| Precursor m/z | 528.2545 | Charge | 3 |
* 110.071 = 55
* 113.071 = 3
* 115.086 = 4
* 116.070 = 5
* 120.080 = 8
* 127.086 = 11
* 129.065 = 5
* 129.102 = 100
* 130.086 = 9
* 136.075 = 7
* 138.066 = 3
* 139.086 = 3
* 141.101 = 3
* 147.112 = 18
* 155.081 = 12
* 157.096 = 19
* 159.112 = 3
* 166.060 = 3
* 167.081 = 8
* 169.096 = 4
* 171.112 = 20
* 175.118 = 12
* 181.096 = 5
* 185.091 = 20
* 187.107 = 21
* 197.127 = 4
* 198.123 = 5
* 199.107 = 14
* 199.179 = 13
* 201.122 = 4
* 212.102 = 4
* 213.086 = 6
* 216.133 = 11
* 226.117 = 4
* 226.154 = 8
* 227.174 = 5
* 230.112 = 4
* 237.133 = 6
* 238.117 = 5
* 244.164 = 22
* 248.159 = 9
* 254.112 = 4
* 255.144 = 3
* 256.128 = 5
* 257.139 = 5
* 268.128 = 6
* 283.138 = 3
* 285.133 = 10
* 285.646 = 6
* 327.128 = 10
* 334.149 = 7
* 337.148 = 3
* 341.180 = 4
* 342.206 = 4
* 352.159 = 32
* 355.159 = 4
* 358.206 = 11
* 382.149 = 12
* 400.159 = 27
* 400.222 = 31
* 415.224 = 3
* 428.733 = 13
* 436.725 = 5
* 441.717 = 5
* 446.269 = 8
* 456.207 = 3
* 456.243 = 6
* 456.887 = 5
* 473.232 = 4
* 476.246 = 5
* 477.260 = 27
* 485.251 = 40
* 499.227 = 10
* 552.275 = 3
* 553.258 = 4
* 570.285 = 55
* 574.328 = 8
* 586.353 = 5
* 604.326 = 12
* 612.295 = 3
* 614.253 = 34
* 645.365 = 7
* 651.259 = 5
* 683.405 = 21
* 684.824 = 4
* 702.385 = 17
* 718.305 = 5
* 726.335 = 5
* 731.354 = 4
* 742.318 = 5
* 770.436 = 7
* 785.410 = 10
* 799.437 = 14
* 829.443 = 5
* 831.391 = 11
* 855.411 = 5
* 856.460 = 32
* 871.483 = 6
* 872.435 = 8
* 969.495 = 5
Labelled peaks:
mz,ion
147.112,y1
244.164,y2
358.206,y3
473.232,y4
570.285,y5
285.646,y5^2
785.410,y7
872.435,y8
436.725,y8^2
969.495,y9
485.251,y9^2
684.824,y12^2
456.887,y12^3
352.159,b3
499.227,b4
614.253,b5
129.102,y1-H2O
130.086,y1-NH3
226.154,y2-H2O
341.180,y3-NH3
456.207,y4-NH3
552.275,y5-H2O
553.258,y5-NH3
855.411,y8-NH3
476.246,y9-H2O^2
334.149,b3-H2O
187.107,a2
327.128,internal PDN
400.159,internal HFD
612.295,internal PSSKPD
110.071,H immonium
120.080,F immonium
Top hit: DVHFDPSSKPDNPK, confident, 99%
Modifications: none
Calculated monoisotopic mass: 1581.7423 Da
Precursor error: -0.4 ppm
Backbone bonds with an ion: 11 of 13
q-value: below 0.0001
Neutral mass: 1581.742 Da

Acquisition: Sample species: Sparus aurata. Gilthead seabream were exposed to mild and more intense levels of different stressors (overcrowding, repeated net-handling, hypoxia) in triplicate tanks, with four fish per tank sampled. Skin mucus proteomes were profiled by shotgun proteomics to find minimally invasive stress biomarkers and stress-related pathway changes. Sample conditions: material: skin mucus; treatment: hypoxia. The digestion used trypsin. Instrument of acquisition: Q Exactive.